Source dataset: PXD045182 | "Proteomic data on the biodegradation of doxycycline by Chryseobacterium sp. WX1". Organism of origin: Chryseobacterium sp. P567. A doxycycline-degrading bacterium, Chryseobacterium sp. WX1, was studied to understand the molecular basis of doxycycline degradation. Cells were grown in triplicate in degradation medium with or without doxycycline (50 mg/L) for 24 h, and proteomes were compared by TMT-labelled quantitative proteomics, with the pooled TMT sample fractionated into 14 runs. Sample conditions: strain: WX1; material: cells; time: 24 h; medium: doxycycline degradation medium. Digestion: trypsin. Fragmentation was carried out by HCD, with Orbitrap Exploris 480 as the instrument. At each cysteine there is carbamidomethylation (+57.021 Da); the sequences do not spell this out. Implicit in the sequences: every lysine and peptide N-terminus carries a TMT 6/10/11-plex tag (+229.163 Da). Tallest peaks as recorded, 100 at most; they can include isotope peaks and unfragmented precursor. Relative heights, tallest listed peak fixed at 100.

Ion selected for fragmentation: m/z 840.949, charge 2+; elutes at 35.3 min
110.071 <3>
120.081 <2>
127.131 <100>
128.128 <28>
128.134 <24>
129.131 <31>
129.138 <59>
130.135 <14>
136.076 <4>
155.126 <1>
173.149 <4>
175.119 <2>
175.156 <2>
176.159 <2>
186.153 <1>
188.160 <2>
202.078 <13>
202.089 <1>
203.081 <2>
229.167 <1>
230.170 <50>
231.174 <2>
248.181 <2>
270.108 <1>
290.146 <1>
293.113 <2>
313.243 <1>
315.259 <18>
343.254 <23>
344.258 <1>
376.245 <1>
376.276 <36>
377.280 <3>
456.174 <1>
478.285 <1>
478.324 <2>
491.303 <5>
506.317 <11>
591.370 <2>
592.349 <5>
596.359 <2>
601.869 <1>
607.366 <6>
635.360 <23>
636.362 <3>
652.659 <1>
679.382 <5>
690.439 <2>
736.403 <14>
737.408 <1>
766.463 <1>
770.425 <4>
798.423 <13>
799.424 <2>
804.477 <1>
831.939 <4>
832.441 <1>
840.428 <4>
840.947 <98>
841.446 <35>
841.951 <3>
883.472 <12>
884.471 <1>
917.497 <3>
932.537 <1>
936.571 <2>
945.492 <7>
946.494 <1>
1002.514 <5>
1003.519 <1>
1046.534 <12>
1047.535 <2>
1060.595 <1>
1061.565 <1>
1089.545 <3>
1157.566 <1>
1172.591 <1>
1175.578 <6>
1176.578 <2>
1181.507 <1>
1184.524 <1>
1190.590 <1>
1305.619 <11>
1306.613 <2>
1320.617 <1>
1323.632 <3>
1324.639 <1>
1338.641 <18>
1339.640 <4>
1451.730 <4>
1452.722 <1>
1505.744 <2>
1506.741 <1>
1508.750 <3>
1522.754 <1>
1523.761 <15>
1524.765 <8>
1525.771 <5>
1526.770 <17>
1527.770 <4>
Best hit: IYEYFGSTDK
Estimated probability: 99%
Theoretical neutral mass: 1679.8812 Da
Share of listed intensity explained: 85%
Observed mass: 1679.883 Da
Specificity: one end was not made by the enzyme
Order taken from the database: none
Assigned peaks: 120.081 F immonium, 127.131 reporter ion, 128.128 reporter ion, 128.134 reporter ion, 129.131 reporter ion, 129.138 reporter ion, 130.135 reporter ion, 136.076 Y immonium, 230.170 whole tag, 231.174 whole tag 13C, 293.113 YE internal, 315.259 a1+, 343.254 b1+, 344.258 b1+ 13C, 376.276 y1+, 377.280 y1+ 13C, 456.174 YEY internal, 478.324 a2+, 491.303 y2+, 506.317 b2+, 592.349 y3+, 607.366 a3+, 635.360 b3+, 636.362 b3+ 13C, 679.382 y4+, 736.403 y5+, 737.408 y5+ 13C, 770.425 a4+, 798.423 b4+, 799.424 b4+ 13C, 831.939 precursor-H2O++, 832.441 precursor-H2O++ 13C, 840.947 precursor++, 841.446 precursor++ 13C, 841.951 precursor++ 13C2, 883.472 y6+, 884.471 y6+ 13C, 917.497 a5+, 945.492 b5+, 946.494 b5+ 13C, 1002.514 b6+, 1003.519 b6+ 13C, 1046.534 y7+, 1047.535 y7+ 13C, 1089.545 b7+, 1157.566 y8-H2O+, 1172.591 b8-H2O+, 1175.578 y8+, 1176.578 y8+ 13C, 1190.590 b8+, 1305.619 b9+, 1306.613 b9+ 13C, 1338.641 y9+, 1339.640 y9+ 13C